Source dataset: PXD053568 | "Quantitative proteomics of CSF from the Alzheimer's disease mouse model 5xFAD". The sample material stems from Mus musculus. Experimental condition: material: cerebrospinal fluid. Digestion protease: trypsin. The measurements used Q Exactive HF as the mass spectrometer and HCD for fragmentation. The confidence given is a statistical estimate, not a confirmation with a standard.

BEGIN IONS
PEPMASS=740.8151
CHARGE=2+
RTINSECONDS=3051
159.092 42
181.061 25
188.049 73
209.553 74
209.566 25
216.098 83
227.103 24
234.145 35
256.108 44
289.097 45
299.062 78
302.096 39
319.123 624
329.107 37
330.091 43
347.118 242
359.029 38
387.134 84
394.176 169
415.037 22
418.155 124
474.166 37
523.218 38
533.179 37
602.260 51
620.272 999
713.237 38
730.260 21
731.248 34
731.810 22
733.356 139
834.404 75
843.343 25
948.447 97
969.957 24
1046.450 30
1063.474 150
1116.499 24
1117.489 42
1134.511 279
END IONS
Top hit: C(cam)WADNTLPEC(cam)SK, 99%
Mods: carbamidomethylation on C1 and carbamidomethylation on C10
Molecular formula: C61H93N17O22S2
Precursor mass error: +2.3 ppm
Matched intensity: 86%
Cleavages seen: 9 of 11
Species: Mus musculus
Precursor neutral mass: 1479.616 Da
Order not shown by the fragments: C1-W2, S11-K12
Fragment assignments:
159.092 immonium W
216.098 internal NT
227.103 internal PE
234.145 y2
319.123 a2
329.107 b2-H2O
347.118 b2
387.134 internal PEC(cam)
394.176 y3
418.155 b3
474.166 internal PEC(cam)S
523.218 y4
533.179 b4
602.260 y5-H2O
620.272 y5
730.260 b6-H2O
731.248 b6-NH3
731.810 prec-H2O++
733.356 y6
834.404 y7
843.343 b7-H2O
948.447 y8
1046.450 y9-NH3
1063.474 y9
1116.499 y10-H2O
1117.489 y10-NH3
1134.511 y10